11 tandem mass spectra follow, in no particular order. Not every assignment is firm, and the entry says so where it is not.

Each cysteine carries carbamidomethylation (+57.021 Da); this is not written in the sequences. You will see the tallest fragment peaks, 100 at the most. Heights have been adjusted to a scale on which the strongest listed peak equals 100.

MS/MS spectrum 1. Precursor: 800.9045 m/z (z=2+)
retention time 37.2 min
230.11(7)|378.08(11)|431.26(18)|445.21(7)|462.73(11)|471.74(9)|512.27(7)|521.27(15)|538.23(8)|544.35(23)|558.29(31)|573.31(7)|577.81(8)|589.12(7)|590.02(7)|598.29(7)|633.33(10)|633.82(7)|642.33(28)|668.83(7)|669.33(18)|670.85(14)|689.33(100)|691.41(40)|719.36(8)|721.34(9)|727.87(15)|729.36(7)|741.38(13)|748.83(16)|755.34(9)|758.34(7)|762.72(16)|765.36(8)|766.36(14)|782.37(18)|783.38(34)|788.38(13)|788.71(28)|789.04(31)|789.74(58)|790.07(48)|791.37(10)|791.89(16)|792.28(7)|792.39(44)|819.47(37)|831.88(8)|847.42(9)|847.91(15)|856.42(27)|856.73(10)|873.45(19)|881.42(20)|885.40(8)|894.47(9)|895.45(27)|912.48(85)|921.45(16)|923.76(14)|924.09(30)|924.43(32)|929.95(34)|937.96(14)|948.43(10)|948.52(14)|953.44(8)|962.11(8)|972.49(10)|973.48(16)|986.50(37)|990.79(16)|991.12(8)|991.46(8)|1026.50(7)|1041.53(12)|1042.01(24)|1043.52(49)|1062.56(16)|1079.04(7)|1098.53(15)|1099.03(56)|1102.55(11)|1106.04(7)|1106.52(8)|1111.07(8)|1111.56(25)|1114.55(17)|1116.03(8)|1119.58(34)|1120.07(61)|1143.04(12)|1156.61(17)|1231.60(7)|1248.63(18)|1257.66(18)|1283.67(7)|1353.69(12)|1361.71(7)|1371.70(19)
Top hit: VVNENTAAIMLTNPN
ID confidence: very likely, 85%
Competing matches: something unlisted, long shot, 15%
Source protein: Probable glycine dehydrogenase (decarboxylating) subunit 2 (gcvPB, P64219)
Peak labels: 689.33 y6+ | 912.48 b9+ | 1043.52 b10+ | 792.39 precursor-NH3++ | 558.29 y5+ | 856.42 y8-NH3+ | 895.45 b9-NH3+ | 873.45 y8+ | 1371.70 b13+ | 1257.66 b12+ | 782.37 b8-NH3+ | 1156.61 b11+ | 1353.69 b13-H2O+ | 894.47 b9-H2O+ | 230.11 y2+ | 1026.50 b10-NH3+ | 445.21 y4+

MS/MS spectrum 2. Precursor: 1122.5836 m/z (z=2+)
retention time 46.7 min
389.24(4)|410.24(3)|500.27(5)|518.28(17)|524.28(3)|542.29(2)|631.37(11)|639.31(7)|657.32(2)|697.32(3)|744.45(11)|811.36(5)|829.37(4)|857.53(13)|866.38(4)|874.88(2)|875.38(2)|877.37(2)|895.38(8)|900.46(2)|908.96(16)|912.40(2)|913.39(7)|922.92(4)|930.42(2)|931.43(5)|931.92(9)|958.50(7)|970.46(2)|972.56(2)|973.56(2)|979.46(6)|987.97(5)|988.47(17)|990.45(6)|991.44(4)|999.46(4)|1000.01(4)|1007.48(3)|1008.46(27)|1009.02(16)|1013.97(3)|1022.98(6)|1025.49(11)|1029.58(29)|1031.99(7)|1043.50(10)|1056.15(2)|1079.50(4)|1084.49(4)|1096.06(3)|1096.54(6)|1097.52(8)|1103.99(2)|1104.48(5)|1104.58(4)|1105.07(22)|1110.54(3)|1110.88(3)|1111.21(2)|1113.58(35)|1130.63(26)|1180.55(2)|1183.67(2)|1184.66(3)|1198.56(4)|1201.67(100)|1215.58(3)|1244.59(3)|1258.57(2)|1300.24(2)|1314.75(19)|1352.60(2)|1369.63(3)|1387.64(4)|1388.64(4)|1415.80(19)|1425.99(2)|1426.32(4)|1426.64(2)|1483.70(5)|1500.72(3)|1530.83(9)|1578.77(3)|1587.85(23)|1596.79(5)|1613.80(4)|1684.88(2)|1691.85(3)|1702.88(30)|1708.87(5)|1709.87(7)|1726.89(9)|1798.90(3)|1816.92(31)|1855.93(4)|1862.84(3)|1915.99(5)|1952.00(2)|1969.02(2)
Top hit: QVTVNN[+0.9840]GDTIATGDLLIEIEK
ID confidence: near certain, 99%
Source protein: Pyruvate carboxylase (pycA, A0A0H3JRU9)
Peak labels: 1201.67 y11+ | 1113.58 precursor-H2O++ | 1816.92 y17+ | 1702.88 y16+ | 1029.58 y9+ | 1130.63 y10+ | 1587.85 y15+ | 1415.80 y13+ | 1314.75 y12+ | 518.28 y4+ | 908.96 y17++ | 1009.02 y19++ | 857.53 y7+ | 631.37 y5+ | 1025.49 b10-H2O+ | 744.45 y6+ | 1043.50 b10+ | 1530.83 y14+ | 1726.89 b17+ | 1097.52 b11-NH3+ | 639.31 b6-H2O+ | 958.50 y18++ | 1709.87 b17-NH3+ | 913.39 b9-NH3+ | 1096.54 b11-H2O+ | 500.27 y4-H2O+ | 1915.99 y18+ | 811.36 b8-H2O+ | 1483.70 b15-NH3+ | 1596.79 b16-NH3+ | 1708.87 b17-H2O+ | 1388.64 b14+ M+1 | 1000.01 y19-H2O++ | 829.37 b8+ | 1613.80 b16+ | 1198.56 b12-NH3+ | 1387.64 b14+ | 1855.93 b18+ | 389.24 y3+ | 1215.58 b12+ | 1500.72 b15+ | 1369.63 b14-H2O+ | 697.32 b7-NH3+ | 410.24 b4-H2O+ | 1798.90 y17-H2O+ | 524.28 b5-H2O+ | 1952.00 b19-NH3+ | 973.56 y8+ M+1 | 972.56 y8+ | 1684.88 y16-H2O+ | 912.40 b9-H2O+ | 930.42 b9+ | 1969.02 b19+ | 657.32 b6+ | 542.29 b5+

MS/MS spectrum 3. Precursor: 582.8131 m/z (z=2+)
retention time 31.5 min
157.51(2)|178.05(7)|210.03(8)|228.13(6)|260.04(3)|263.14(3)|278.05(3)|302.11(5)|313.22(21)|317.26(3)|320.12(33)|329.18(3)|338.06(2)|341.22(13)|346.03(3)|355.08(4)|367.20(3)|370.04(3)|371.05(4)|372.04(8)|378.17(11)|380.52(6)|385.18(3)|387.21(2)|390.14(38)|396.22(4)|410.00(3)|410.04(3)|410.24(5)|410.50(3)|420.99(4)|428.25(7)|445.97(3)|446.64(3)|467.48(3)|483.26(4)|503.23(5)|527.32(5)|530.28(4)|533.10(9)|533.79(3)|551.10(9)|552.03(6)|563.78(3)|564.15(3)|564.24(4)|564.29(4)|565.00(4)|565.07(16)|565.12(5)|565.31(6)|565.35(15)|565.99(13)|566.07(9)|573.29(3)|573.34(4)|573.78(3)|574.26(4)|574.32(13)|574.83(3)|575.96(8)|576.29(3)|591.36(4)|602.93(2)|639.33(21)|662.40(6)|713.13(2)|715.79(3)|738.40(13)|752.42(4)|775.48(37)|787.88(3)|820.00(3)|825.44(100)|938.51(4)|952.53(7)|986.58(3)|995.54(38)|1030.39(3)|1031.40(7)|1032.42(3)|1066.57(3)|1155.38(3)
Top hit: LGHAIVALPGGC
ID confidence: likely, 65%
Competing matches: something unlisted, long shot, 35%
Peak labels: 390.14 y4+ | 775.48 b8+ | 662.40 b7+ | 503.23 y5+ | 591.36 b6+ | 574.26 y6+ | 986.58 b11+

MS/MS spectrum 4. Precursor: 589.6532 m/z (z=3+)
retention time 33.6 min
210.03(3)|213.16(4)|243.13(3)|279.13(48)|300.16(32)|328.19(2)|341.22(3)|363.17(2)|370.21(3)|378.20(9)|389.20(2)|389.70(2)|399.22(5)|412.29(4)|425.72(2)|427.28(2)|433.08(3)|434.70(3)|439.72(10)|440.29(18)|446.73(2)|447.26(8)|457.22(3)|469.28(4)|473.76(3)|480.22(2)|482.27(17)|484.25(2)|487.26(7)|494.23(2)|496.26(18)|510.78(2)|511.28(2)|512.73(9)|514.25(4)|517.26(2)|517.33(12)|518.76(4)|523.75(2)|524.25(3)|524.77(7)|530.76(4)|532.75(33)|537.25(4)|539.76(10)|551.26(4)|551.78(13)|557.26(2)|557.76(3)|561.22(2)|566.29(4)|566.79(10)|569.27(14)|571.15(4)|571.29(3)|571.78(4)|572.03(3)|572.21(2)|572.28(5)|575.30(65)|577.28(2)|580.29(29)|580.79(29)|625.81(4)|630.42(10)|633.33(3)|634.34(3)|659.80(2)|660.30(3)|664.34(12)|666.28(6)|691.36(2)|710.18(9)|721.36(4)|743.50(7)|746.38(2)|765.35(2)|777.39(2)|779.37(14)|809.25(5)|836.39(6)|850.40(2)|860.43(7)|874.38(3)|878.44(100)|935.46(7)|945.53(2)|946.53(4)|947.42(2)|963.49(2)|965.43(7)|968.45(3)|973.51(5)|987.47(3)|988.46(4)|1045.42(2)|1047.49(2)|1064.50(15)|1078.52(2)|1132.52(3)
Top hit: not identified

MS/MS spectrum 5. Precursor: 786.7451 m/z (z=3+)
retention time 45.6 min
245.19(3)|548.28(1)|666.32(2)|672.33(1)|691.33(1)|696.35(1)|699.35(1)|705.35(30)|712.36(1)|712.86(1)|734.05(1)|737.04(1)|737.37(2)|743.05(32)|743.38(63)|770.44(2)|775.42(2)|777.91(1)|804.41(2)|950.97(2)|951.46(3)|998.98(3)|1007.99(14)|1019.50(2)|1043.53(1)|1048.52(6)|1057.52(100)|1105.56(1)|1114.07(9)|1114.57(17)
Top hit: VLYDAEISQIHQSVTDTNVIL
ID confidence: very likely, 90%
Source protein: Keratin, type II cytoskeletal 2 epidermal (KRT2, P35908)
Peak labels: 1057.52 b19++ | 1114.57 b20++ M+1 | 1007.99 b18++ | 1114.07 b20++ | 1048.52 b19-H2O++ | 245.19 y2+ | 998.98 b18-H2O++ | 775.42 y7+ | 804.41 b7+ | 1019.50 b9+ | 950.97 b17++ | 1105.56 b20-NH3++ | 777.91 y14++ | 691.33 b6+ | 699.35 b12++

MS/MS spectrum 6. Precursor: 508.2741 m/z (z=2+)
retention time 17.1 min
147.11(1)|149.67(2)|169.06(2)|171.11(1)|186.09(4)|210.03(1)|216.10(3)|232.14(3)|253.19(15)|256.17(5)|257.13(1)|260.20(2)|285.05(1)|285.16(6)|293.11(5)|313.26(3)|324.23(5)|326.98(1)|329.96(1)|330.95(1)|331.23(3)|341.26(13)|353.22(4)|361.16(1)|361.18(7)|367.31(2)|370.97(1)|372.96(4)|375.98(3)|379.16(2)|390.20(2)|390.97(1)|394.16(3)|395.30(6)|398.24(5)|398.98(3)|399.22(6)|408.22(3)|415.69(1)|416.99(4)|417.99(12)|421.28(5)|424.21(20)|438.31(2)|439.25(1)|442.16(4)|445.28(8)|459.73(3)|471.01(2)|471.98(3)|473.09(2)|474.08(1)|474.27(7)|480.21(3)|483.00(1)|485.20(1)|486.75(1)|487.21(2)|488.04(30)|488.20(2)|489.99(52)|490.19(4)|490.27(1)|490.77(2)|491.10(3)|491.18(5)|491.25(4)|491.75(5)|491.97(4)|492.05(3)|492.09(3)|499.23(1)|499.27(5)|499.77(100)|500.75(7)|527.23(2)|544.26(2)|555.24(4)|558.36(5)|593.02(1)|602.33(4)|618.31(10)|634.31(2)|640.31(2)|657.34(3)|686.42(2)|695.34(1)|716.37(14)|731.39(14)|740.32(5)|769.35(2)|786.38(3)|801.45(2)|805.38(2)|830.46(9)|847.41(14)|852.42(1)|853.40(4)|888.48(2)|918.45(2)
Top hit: GQVLIN[+0.9840]NEK
ID confidence: toss-up, 50%
Competing matches: something unlisted, toss-up, 50%
Peak labels: 499.77 precursor-NH3++ | 731.39 y6+ | 618.31 y5+ | 830.46 y7+ | 285.16 b3+ | 398.24 b4+ | 499.27 precursor-H2O++ | 186.09 b2+ | 488.20 y4-NH3+ | 487.21 y4-H2O+ | 169.06 b2-NH3+ | 390.20 y3+ | 147.11 y1+

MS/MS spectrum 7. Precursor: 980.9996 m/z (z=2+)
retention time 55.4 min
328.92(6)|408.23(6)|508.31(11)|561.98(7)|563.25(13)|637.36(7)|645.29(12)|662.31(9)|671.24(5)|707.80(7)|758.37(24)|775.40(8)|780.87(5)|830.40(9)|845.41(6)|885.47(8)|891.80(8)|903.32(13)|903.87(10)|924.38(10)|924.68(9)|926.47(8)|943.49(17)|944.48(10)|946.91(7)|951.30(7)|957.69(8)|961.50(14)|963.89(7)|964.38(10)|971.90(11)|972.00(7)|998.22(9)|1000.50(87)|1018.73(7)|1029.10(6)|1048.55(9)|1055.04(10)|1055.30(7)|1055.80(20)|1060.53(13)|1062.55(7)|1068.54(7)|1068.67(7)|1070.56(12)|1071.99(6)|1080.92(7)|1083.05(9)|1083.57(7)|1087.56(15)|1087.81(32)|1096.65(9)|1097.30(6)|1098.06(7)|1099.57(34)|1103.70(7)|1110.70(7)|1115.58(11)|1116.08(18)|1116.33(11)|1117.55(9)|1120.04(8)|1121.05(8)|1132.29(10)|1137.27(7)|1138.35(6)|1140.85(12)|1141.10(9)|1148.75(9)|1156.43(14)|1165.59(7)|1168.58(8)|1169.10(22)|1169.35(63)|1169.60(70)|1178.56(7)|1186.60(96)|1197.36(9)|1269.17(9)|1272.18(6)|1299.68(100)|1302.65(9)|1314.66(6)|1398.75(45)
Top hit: VADNYVLSVDTFETLFK
ID confidence: near certain, 99%
Peak labels: 1299.68 y11+ | 1186.60 y10+ | 1000.50 y8+ | 1398.75 y12+ | 1099.57 y9+ | 758.37 b7-NH3+ | 943.49 b9-H2O+ | 961.50 b9+ | 563.25 b5+ | 645.29 b6-NH3+ | 508.31 y4+ | 944.48 b9-NH3+ | 662.31 b6+ | 1168.58 y10-H2O+ | 885.47 y7+ | 775.40 b7+ | 637.36 y5+ | 972.00 precursor-H2O++ | 845.41 b8-NH3+

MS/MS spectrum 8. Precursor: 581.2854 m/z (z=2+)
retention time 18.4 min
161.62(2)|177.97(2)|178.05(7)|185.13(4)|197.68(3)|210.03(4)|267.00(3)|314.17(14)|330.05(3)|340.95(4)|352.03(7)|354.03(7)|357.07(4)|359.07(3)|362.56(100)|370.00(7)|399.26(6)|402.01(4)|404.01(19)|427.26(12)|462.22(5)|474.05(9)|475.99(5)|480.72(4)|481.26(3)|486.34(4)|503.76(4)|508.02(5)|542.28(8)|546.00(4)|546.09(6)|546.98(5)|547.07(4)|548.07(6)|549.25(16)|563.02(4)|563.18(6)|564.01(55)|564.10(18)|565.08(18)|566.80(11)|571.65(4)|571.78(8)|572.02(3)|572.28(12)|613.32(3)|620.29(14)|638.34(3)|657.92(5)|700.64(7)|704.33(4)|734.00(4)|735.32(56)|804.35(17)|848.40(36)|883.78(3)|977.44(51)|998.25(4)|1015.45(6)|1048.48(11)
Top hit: IAEIDASDAEK
ID confidence: near certain, 99%
Source protein: Glutamine--fructose-6-phosphate aminotransferase [isomerizing] (glmS, P64227)
Peak labels: 735.32 y7+ | 977.44 y9+ | 848.40 y8+ | 549.25 y5+ | 620.29 y6+ | 314.17 b3+ | 572.28 precursor-H2O++ | 427.26 b4+ | 1048.48 y10+ | 542.28 b5+ | 1015.45 b10+ | 399.26 a4+ | 462.22 y4+ | 185.13 b2+ | 613.32 b6+

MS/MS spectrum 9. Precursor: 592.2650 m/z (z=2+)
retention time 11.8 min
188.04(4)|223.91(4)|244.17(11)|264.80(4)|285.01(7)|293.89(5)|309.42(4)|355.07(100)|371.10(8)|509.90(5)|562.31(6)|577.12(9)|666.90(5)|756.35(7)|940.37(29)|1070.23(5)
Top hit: TPDNPANDDPK
ID confidence: toss-up, 60%
Competing matches: something unlisted, toss-up, 40%
Peak labels: 940.37 b9+ | 244.17 y2+ | 756.35 y7+

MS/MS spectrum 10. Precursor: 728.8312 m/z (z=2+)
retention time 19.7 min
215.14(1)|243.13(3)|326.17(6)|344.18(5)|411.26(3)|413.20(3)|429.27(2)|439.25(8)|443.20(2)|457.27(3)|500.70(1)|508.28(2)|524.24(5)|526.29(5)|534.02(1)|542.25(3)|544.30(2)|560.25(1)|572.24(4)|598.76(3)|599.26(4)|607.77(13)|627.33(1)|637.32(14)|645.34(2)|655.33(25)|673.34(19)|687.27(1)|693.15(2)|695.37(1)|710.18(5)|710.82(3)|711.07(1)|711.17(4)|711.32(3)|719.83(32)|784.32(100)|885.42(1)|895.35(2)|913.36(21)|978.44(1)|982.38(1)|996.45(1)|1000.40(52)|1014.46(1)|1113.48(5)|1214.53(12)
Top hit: LETISEPDEN[-17.0265]GNR
ID confidence: long shot, 35%
Competing matches: LETISEPDENGN[-17.0265]R, long shot, 35%; something unlisted, long shot, 30%
Peak labels under the best match: 784.32 y7+ | 1000.40 y9+ | 719.83 precursor-H2O++ | 655.33 b6-H2O+ | 913.36 y8+ | 673.34 b6+ | 607.77 y11++ | 1214.53 y11+ | 439.25 b4-H2O+ | 326.17 b3-H2O+ | 344.18 b3+ | 1113.48 y10+ | 526.29 b5-H2O+ | 572.24 y5+ | 599.26 y11-H2O++ M+1 | 457.27 b4+ | 598.76 y11-H2O++ | 243.13 b2+ | 544.30 b5+ | 429.27 a4+ | 443.20 y4+ | 895.35 y8-H2O+ | 645.34 a6+ | 885.42 b8+ | 982.38 y9-H2O+ | 215.14 a2+ | 500.70 y9++ | 1014.46 b9+ | 687.27 y6+ | 996.45 b9-H2O+

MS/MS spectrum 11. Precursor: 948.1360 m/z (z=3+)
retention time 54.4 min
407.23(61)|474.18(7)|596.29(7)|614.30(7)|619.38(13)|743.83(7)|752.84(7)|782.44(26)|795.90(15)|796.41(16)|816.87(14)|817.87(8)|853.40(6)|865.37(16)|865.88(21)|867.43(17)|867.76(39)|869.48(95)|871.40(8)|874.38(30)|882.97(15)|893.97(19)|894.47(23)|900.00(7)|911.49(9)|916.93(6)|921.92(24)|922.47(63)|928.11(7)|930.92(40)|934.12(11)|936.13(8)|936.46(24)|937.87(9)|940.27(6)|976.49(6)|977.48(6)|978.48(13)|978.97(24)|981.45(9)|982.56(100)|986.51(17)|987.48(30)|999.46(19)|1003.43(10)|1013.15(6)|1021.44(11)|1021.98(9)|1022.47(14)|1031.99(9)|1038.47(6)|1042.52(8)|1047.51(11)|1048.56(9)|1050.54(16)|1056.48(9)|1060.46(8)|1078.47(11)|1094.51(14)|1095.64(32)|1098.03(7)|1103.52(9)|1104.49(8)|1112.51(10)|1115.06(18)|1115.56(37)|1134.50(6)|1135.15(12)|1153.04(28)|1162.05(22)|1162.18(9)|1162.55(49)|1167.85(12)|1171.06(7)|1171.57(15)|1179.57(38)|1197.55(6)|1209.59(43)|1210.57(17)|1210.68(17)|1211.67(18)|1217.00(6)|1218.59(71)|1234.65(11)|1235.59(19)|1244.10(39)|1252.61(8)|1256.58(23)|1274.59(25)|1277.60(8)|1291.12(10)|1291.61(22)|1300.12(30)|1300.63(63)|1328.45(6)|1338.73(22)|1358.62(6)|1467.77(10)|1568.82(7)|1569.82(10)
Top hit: ELLEEEQQGPVTEQDIISYVLYPK with a sodium ion in place of a proton (+21.982 Da); the site is not settled
ID confidence: very likely, 90%
Source protein: Pyruvate carboxylase (pycA, A0A0H3JRU9)
Peak labels: 982.56 y8+ | 869.48 y7+ | 922.47 y16++ | 407.23 y3+ | 1244.10 y21++ | 867.76 y22+++ M+1 | 1179.57 y20++ | 1115.56 y19++ M+1 | 1095.64 y9+ | 782.44 y6+ | 894.47 y15++ M+1 | 1338.73 y11+ | 999.46 b8+ | 1235.59 b11-NH3+ | 893.97 y15++ | 1211.67 y10+ M+1 | 1115.06 y19++ | 986.51 y17++ | 867.43 y22+++ | 1210.68 y10+ | 1050.54 y18++ | 796.41 y13++ M+1 | 1171.57 y20-NH3++ M+1 | 795.90 y13++ | 619.38 y5+ | 981.45 b8-H2O+ | 1056.48 b9+ | 1252.61 b11+ | 871.40 b7+ | 614.30 b5+ | 596.29 b5-H2O+ | 1171.06 y20-NH3++ | 1038.47 b9-H2O+ | 853.40 b7-H2O+

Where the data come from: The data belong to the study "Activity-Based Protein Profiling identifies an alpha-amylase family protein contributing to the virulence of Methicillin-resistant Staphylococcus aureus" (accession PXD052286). Organism(s): Staphylococcus aureus. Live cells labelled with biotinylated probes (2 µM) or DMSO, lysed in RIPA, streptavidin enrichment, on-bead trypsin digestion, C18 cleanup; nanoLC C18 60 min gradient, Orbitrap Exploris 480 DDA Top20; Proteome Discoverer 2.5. Conditions of this sample: strain: USA300 JE2; material: cells; medium: tryptic soy agar with 100 mM MgCl2; time: 24 h growth; extract: streptavidin enrichment of probe-labelled proteins. For digestion, trypsin was used. The technique used to fragment the peptides was CID.